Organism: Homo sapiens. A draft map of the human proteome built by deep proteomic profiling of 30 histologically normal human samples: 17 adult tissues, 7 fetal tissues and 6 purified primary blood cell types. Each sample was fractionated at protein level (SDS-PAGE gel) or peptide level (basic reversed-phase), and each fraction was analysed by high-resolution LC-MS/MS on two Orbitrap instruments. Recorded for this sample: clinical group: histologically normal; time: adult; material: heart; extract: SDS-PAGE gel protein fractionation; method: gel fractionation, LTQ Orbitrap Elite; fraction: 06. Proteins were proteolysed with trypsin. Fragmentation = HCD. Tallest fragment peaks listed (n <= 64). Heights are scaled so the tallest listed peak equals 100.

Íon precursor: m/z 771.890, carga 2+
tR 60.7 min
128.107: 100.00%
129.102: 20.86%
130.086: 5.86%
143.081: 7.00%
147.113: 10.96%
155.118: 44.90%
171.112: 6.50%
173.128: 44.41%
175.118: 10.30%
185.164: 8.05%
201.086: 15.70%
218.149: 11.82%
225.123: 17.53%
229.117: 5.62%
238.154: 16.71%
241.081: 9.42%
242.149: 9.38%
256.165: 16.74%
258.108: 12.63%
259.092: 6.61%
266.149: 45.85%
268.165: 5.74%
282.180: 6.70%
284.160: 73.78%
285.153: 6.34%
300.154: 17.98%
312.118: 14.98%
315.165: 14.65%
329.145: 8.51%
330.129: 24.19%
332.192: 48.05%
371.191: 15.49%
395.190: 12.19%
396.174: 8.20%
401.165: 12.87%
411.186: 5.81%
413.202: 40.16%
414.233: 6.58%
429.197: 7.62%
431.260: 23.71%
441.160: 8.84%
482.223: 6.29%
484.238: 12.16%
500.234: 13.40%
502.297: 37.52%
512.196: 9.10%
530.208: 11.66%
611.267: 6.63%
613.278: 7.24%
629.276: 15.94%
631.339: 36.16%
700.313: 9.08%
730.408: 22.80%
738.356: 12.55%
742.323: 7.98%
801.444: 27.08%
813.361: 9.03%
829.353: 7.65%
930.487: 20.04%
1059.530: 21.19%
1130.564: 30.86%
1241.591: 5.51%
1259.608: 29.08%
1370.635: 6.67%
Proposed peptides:
* (+42.01)-LQEAEEAVEAVNAK, probability 99%
Backbone bonds with an ion: 12 of 13
Protein match: Myosin-7 (MYH7, P12883)
Protein positions: 1397-1410
Organism: Homo sapiens
Peak assignments: a1 = 128.107, b2 = 284.160, y3 = 332.192, b2-H2O = 266.149, b3 = 413.202, y5 = 502.297, y6 = 631.339, y11 = 1130.564, y12 = 1259.608, y8 = 801.444, int. EAE = 330.129, y4 = 431.260, y7 = 730.408, y10 = 1059.530, y1-H2O = 129.102, y9 = 930.487, int. EAV = 300.154, a2 = 256.165, int. EA = 201.086, int. AVEA = 371.191, int. EAE-H2O = 312.118, y3-NH3 = 315.165, int. AEEA = 401.165, int. QE = 258.108, b3-H2O = 395.190, b4 = 484.238, y2 = 218.149, y1 = 147.113, int. EE-H2O = 241.081, b7 = 813.361, int. QEA = 329.145, b3-NH3 = 396.174, b6 = 742.323, int. EEAV = 429.197, b5 = 613.278, y13-NH3 = 1370.635, int. EE = 259.092, y4-NH3 = 414.233, int. AV = 171.112, int. AVN = 285.153, y1-NH3 = 130.086, int. VE = 229.117, y12-H2O = 1241.591